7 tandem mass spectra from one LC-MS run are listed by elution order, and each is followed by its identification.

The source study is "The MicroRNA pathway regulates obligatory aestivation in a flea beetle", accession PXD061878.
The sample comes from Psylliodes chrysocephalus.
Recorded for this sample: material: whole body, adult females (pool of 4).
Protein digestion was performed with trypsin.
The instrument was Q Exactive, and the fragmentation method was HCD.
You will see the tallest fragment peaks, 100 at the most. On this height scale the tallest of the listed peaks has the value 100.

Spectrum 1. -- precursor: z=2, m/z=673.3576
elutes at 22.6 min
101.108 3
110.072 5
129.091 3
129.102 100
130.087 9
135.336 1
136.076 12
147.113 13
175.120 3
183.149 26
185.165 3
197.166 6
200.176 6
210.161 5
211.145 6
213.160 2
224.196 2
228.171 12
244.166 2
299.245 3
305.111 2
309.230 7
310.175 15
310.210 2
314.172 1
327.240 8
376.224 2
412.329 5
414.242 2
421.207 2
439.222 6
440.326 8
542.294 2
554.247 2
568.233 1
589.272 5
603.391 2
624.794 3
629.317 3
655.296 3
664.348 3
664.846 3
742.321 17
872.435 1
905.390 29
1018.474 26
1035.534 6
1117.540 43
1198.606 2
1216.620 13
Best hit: KVVLYSTDEYK via the M+1 peak - confident
Interpreted peaks: 147.113 [y1]; 310.175 [y2]; 439.222 [y3]; 554.247 [y4]; 655.296 [y5]; 742.321 [y6]; 905.390 [y7]; 1018.474 [y8]; 1117.540 [y9]; 1216.620 [y10]; 228.171 [b2]; 327.240 [b3]; 440.326 [b4]; 603.391 [b5]; 1035.534 [b9]; 1198.606 [b10]; 129.102 [y1-H2O]; 130.087 [y1-NH3]; 421.207 [y3-H2O]; 210.161 [b2-H2O]; 211.145 [b2-NH3]; 309.230 [b3-H2O]; 310.210 [b3-NH3]; 101.108 [a1]; 200.176 [a2]; 299.245 [a3]; 412.329 [a4]; 664.348 [precursor-NH3++]; 185.165 [internal VL-CO]; 213.160 [internal VL]; 376.224 [internal VLY]; 136.076 [immonium Y]; 664.846 [precursor-NH3++ isotope]

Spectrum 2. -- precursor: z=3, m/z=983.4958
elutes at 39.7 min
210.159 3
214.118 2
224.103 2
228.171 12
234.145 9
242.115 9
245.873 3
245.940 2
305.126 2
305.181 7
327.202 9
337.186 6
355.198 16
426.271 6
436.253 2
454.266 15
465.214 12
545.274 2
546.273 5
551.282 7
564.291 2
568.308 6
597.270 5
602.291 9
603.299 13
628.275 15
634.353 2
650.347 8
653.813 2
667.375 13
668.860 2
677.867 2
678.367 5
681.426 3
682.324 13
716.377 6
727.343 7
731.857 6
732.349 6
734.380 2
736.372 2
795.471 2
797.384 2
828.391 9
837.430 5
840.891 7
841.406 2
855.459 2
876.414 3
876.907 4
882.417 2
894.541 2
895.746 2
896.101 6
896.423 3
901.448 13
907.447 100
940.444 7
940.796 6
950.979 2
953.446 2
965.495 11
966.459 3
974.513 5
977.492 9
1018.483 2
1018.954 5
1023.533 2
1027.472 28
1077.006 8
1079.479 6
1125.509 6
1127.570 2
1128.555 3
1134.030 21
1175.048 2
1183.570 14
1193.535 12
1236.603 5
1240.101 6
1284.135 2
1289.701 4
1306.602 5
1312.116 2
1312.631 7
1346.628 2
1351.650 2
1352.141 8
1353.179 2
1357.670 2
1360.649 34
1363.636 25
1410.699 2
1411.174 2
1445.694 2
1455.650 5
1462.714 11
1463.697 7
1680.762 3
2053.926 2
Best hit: KVPGSIVNVSSQASMVGLNNHTVYC[Carbamidomethyl]ASK via the M+1 peak - confident
Interpreted peaks: 234.145 [y2]; 305.181 [y3]; 465.214 [y4]; 628.275 [y5]; 727.343 [y6]; 828.391 [y7]; 1079.479 [y9]; 1193.535 [y10]; 597.270 [y10++]; 1306.602 [y11]; 653.813 [y11++]; 1363.636 [y12]; 682.324 [y12++]; 1462.714 [y13]; 731.857 [y13++]; 797.384 [y14++]; 1680.762 [y15]; 840.891 [y15++]; 876.414 [y16++]; 940.444 [y17++]; 2053.926 [y19]; 1027.472 [y19++]; 1077.006 [y20++]; 1134.030 [y21++]; 1183.570 [y22++]; 1240.101 [y23++]; 1312.116 [y25++]; 1360.649 [y26++]; 228.171 [b2]; 681.426 [b7]; 795.471 [b8]; 894.541 [b9]; 634.353 [b13++]; 677.867 [b14++]; 1357.670 [b26++]; 224.103 [y4-H2O++]; 1346.628 [y12-NH3]; 1445.694 [y13-NH3]; 1018.954 [y19-NH3++]; 1125.509 [y21-NH3++]; 1175.048 [y22-NH3++]; 1351.650 [y26-H2O++]; 1352.141 [y26-NH3++]; 210.159 [b2-H2O]; 668.860 [b14-H2O++]; 734.380 [b15-H2O++]; 977.492 [precursor-NH3+++]; 214.118 [internal VN]; 242.115 [internal PGS]; 327.202 [internal IVN]; 355.198 [internal PGSI]; 426.271 [internal IVNV]; 454.266 [internal PGSIV]; 568.308 [internal PGSIVN]; 678.367 [b14++ isotope]

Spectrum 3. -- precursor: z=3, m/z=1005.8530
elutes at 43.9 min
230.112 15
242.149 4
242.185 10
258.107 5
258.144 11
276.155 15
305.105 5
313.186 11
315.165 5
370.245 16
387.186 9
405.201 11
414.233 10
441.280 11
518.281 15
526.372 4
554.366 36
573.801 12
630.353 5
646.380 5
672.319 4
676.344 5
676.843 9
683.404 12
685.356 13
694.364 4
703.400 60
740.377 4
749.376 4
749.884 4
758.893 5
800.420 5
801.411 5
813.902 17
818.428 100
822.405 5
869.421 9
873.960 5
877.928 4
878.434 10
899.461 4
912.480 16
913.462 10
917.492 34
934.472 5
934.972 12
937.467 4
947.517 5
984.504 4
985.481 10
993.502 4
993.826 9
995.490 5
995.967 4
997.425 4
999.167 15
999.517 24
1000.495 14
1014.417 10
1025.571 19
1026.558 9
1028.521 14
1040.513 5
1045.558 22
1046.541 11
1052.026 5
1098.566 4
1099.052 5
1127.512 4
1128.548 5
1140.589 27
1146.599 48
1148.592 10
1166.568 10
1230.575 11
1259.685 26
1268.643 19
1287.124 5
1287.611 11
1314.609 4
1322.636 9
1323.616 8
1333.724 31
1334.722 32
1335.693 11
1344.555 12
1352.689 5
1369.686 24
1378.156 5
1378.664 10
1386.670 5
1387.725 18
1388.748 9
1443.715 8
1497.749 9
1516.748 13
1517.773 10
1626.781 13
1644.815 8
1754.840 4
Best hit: KIQAIENDLDQTQEQLTQVN[Deamidated]GKLEEK via the M+2 peak - fairly confident
Interpreted peaks: 276.155 [y2]; 405.201 [y3]; 518.281 [y4]; 646.380 [y5]; 703.400 [y6]; 818.428 [y7]; 917.492 [y8]; 1045.558 [y9]; 1146.599 [y10]; 573.801 [y10++]; 1259.685 [y11]; 630.353 [y11++]; 1387.725 [y12]; 694.364 [y12++]; 758.893 [y13++]; 1644.815 [y14]; 937.467 [y16++]; 1230.575 [y21++]; 1287.124 [y22++]; 1322.636 [y23++]; 1386.670 [y24++]; 242.185 [b2]; 370.245 [b3]; 441.280 [b4]; 554.366 [b5]; 683.404 [b6]; 912.480 [b8]; 1025.571 [b9]; 1140.589 [b10]; 1268.643 [b11]; 1369.686 [b12]; 685.356 [b12++]; 1497.749 [b13]; 749.376 [b13++]; 1626.781 [b14]; 813.902 [b14++]; 1754.840 [b15]; 877.928 [b15++]; 934.472 [b16++]; 1098.566 [b19++]; 258.144 [y2-H2O]; 387.186 [y3-H2O]; 800.420 [y7-H2O]; 801.411 [y7-NH3]; 1028.521 [y9-NH3]; 749.884 [y13-H2O++]; 1378.156 [y24-NH3++]; 1352.689 [b12-NH3]; 676.344 [b12-H2O++]; 676.843 [b12-NH3++]; 740.377 [b13-H2O++]; 869.421 [b15-NH3++]; 1040.513 [b18-NH3++]; 526.372 [a5]; 999.167 [precursor-H2O+++]; 999.517 [precursor-NH3+++]; 230.112 [internal QT]; 242.149 [internal IQ]; 258.107 [internal QE]; 313.186 [internal IQA]; 414.233 [internal N[Deamidated]GKL]; 878.434 [b15++ isotope]; 934.972 [b16++ isotope]; 1378.664 [y24-NH3++ isotope]

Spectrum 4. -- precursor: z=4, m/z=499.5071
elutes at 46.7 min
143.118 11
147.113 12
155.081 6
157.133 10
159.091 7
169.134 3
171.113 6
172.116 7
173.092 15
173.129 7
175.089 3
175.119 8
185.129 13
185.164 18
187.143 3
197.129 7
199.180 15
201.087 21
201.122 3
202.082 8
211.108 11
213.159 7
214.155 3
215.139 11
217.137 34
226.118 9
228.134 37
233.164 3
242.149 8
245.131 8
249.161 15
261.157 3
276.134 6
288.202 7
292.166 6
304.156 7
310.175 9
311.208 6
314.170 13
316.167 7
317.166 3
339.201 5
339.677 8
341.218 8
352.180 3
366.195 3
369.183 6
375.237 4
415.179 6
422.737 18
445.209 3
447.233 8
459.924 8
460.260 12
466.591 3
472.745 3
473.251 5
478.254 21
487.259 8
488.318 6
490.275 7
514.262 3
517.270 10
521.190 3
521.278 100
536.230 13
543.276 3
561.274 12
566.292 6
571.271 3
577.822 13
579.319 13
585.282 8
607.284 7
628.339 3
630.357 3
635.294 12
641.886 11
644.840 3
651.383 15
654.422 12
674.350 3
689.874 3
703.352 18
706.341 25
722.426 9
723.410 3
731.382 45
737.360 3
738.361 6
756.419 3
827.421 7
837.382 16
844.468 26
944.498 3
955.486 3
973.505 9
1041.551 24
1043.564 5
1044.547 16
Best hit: YKEDVAMIAELGLNHYK via the M+1 peak - confident
Interpreted peaks: 147.113 [y1]; 310.175 [y2]; 447.233 [y3]; 561.274 [y4]; 731.382 [y6]; 366.195 [y6++]; 844.468 [y7]; 422.737 [y7++]; 973.505 [y8]; 487.259 [y8++]; 1044.547 [y9]; 579.319 [y10++]; 644.840 [y11++]; 292.166 [b2]; 211.108 [b3++]; 536.230 [b4]; 635.294 [b5]; 706.341 [b6]; 837.382 [b7]; 955.486 [y8-H2O]; 478.254 [y8-H2O++]; 514.262 [y9-NH3++]; 314.170 [internal IAE]; 316.167 [internal AMI]; 415.179 [internal EDVA]; 445.209 [internal MIAE]

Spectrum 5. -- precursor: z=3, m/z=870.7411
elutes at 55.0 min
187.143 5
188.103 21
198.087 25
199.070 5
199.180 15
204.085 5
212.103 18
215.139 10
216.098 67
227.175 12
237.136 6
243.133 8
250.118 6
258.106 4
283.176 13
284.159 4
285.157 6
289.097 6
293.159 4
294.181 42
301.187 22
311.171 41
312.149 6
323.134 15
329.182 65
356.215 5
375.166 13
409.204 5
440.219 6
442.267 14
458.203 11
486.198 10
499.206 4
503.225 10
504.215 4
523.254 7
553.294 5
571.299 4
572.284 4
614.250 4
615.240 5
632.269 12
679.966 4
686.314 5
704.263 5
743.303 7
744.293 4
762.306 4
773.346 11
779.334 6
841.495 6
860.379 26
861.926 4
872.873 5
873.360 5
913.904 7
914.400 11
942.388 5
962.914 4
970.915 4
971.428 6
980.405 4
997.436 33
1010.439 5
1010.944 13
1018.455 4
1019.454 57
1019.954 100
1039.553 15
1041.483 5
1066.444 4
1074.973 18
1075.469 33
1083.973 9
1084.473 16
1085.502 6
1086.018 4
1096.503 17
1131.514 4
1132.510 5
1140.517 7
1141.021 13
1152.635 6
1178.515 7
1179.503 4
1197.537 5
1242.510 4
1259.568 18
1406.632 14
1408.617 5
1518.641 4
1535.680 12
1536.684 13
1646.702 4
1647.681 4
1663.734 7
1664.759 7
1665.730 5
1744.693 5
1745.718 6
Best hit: NTLIEPNYQEFYVHSSYNDFK via the M+2 peak - confident
Interpreted peaks: 294.181 [y2]; 409.204 [y3]; 523.254 [y4]; 686.314 [y5]; 773.346 [y6]; 860.379 [y7]; 997.436 [y8]; 1096.503 [y9]; 1259.568 [y10]; 1406.632 [y11]; 1535.680 [y12]; 1663.734 [y13]; 913.904 [y14++]; 1019.454 [y16++]; 1083.973 [y17++]; 1140.517 [y18++]; 216.098 [b2]; 329.182 [b3]; 442.267 [b4]; 980.405 [y8-NH3]; 1518.641 [y12-NH3]; 1646.702 [y13-NH3]; 1010.439 [y16-H2O++]; 1010.944 [y16-NH3++]; 1074.973 [y17-H2O++]; 1075.469 [y17-NH3++]; 1131.514 [y18-H2O++]; 198.087 [b2-H2O]; 199.070 [b2-NH3]; 311.171 [b3-H2O]; 553.294 [b5-H2O]; 188.103 [a2]; 301.187 [a3]; 187.143 [internal TL-CO]; 199.180 [internal LI-CO]; 212.103 [internal PN]; 215.139 [internal TL]; 227.175 [internal LI]; 237.136 [internal VH]; 243.133 [internal IE]; 258.106 [internal QE]; 375.166 [internal PNY]; 503.225 [internal PNYQ]; 632.269 [internal PNYQE]; 779.334 [internal PNYQEF]; 914.400 [y14++ isotope]; 1019.954 [y16++ isotope]; 1084.473 [y17++ isotope]; 1141.021 [y18++ isotope]; 1536.684 [y12 isotope]

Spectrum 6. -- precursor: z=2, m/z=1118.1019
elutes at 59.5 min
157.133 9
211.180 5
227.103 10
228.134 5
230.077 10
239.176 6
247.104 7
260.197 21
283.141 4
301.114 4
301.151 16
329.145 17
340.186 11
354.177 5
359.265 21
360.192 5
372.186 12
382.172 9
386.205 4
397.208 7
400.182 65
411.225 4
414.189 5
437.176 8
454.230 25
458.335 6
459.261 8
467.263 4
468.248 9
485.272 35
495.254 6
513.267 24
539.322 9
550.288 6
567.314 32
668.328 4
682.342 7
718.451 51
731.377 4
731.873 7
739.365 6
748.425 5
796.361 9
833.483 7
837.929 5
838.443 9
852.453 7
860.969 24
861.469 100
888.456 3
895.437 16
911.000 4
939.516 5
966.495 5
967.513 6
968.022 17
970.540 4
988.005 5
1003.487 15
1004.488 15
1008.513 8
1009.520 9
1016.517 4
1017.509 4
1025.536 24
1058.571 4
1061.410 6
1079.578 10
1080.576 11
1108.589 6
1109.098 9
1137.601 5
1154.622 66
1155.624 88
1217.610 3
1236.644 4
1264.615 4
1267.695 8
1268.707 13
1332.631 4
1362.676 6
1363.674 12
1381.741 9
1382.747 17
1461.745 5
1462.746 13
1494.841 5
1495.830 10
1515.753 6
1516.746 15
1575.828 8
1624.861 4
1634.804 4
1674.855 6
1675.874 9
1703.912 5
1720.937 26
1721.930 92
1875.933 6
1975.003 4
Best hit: AIN[Deamidated]GGVPELNIPSHDPYVVIK via the M+2 peak - fairly confident
Interpreted peaks: 260.197 [y2]; 359.265 [y3]; 458.335 [y4]; 718.451 [y6]; 833.483 [y7]; 970.540 [y8]; 1154.622 [y10]; 1267.695 [y11]; 1381.741 [y12]; 1494.841 [y13]; 1720.937 [y15]; 860.969 [y15++]; 967.513 [y18++]; 513.267 [b6]; 739.365 [b8]; 852.453 [b9]; 966.495 [b10]; 1079.578 [b11]; 1515.753 [b15]; 1137.601 [y10-NH3]; 1703.912 [y15-NH3]; 1016.517 [y19-NH3++]; 495.254 [b6-H2O]; 157.133 [a2]; 485.272 [a6]; 1108.589 [precursor-NH3++]; 230.077 [internal N[Deamidated]GG]; 329.145 [internal N[Deamidated]GGV]; 340.186 [internal PEL]; 360.192 [internal PYV]; 437.176 [internal PSHD]; 454.230 [internal PELN]; 459.261 [internal PYVV]; 567.314 [internal PELNI]; 861.469 [y15++ isotope]; 968.022 [y18++ isotope]; 1080.576 [b11 isotope]; 1109.098 [precursor-NH3++ isotope]; 1155.624 [y10 isotope]; 1268.707 [y11 isotope]; 1382.747 [y12 isotope]; 1516.746 [b15 isotope]; 1721.930 [y15 isotope]

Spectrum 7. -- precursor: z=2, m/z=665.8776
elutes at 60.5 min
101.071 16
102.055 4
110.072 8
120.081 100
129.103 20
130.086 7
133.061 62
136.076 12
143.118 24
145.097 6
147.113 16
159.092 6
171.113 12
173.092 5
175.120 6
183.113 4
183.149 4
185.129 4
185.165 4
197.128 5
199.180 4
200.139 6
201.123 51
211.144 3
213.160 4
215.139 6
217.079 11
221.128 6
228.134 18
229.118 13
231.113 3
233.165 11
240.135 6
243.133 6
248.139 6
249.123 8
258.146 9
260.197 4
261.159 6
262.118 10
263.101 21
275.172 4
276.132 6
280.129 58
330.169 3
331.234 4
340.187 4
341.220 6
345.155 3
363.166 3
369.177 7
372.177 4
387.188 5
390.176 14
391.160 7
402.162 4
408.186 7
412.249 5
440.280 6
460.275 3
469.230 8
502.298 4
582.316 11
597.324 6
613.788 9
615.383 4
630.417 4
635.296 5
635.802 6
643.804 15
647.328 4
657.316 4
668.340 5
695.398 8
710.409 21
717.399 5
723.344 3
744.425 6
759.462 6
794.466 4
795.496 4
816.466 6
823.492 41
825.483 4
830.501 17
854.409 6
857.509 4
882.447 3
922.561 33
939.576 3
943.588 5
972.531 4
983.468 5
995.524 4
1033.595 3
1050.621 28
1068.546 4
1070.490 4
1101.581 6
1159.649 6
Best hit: KPLEEILVQFN via the M+1 peak - confident
Interpreted peaks: 133.061 [y1]; 280.129 [y2]; 408.186 [y3]; 597.324 [b5]; 710.409 [b6]; 823.492 [b7]; 412.249 [b7++]; 922.561 [b8]; 1050.621 [b9]; 262.118 [y2-H2O]; 263.101 [y2-NH3]; 390.176 [y3-H2O]; 391.160 [y3-NH3]; 1033.595 [b9-NH3]; 795.496 [a7]; 340.187 [internal PLE]; 341.220 [internal LVQ]; 372.177 [internal LEE]; 469.230 [internal PLEE]; 582.316 [internal PLEEI]; 695.398 [internal PLEEIL]; 101.071 [immonium Q]; 102.055 [immonium E]; 120.081 [immonium F]